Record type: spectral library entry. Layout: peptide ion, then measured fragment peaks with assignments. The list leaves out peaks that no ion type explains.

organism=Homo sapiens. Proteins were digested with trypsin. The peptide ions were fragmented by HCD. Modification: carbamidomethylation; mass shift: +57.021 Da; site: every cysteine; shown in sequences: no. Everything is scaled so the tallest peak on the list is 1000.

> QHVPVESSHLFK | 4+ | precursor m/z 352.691
102.056 / 182 "imm(E)"
110.072 / 600 "imm(H)"
120.081 / 411 "imm(F)"
129.103 / 525 "y1-H2O"
130.087 / 407 "y1-NH3"
147.113 / 480 "y1"
169.134 / 271 "internal-VP-CO"
197.129 / 91 "internal-VP"
223.156 / 88 "internal-HL-CO"
225.099 / 122 "internal-SH"
233.165 / 151 "internal-LF-CO"
248.115 / 248 "b2-H2O"
249.099 / 1000 "b2-NH3"
251.151 / 158 "internal-HL"
261.160 / 64 "internal-LF"
266.125 / 313 "b2"
272.667 / 135 "y4++"
294.182 / 289 "y2"
312.131 / 130 "internal-SSH"
316.182 / 96 "y5++"
320.172 / 107 "internal-SHL-H2O"
338.183 / 93 "internal-SHL"
347.183 / 188 "b3-H2O"
348.166 / 398 "b3-NH3"
359.698 / 129 "y6++"
365.194 / 630 "b3"
407.266 / 153 "y3"
415.215 / 376 "y7-H2O++"
425.215 / 83 "internal-SSHL"
445.220 / 67 "b4-NH3"
462.247 / 81 "b4"
544.331 / 58 "y4"
631.357 / 77 "y5"
718.389 / 95 "y6"
847.432 / 63 "y7"
ID confidence: near certain, 99%

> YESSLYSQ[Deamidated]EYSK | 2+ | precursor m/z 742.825
129.102 / 74 "y1-H2O"
130.086 / 33 "y1-NH3"
136.076 / 1000 "imm(Y)"
147.113 / 75 "y1"
199.072 / 29 "internal-ES-H2O"
216.134 / 44 "y2-H2O"
217.082 / 59 "internal-ES"
234.145 / 146 "y2"
249.160 / 52 "internal-LY-CO"
251.102 / 33 "internal-YS"
265.118 / 786 "a2"
270.145 / 103 "internal-SSL-H2O"
277.155 / 42 "internal-LY"
288.155 / 31 "internal-SSL"
293.113 / 414 "b2"
346.125 / 112 "internal-SQ[Deamidated]E"
362.135 / 87 "b3-H2O"
364.188 / 29 "internal-SLY"
380.145 / 82 "b3"
397.208 / 234 "y3"
449.166 / 46 "b4-H2O"
451.219 / 27 "internal-SSLY"
508.239 / 47 "y4-H2O"
509.187 / 84 "internal-YSQ[Deamidated]E"
526.251 / 131 "y4"
562.249 / 43 "b5-H2O"
637.282 / 35 "y5-H2O"
655.291 / 53 "y5"
724.314 / 27 "y6-H2O"
905.389 / 284 "y7"
1018.475 / 69 "y8"
1105.503 / 52 "y9"
1192.538 / 214 "y10"
1321.583 / 41 "y11"
ID confidence: near certain, 99%

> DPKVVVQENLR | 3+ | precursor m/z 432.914
158.093 / 234 "y1-NH3"
175.119 / 980 "y1"
185.092 / 94 "a2"
213.087 / 94 "b2"
288.203 / 232 "y2"
321.172 / 225 "y5-H2O++"
323.172 / 145 "b3-H2O"
325.223 / 209 "internal-PKV"
327.238 / 99 "internal-KVV"
341.182 / 180 "b3"
385.220 / 190 "y3-NH3"
402.246 / 482 "y3"
422.241 / 175 "b4-H2O"
424.292 / 376 "internal-PKVV"
440.252 / 495 "b4"
513.277 / 191 "y4-H2O"
521.309 / 111 "b5-H2O"
531.290 / 1000 "y4"
539.319 / 969 "b5"
638.388 / 183 "b6"
642.322 / 832 "y5-NH3"
659.347 / 536 "y5"
ID confidence: near certain, 99%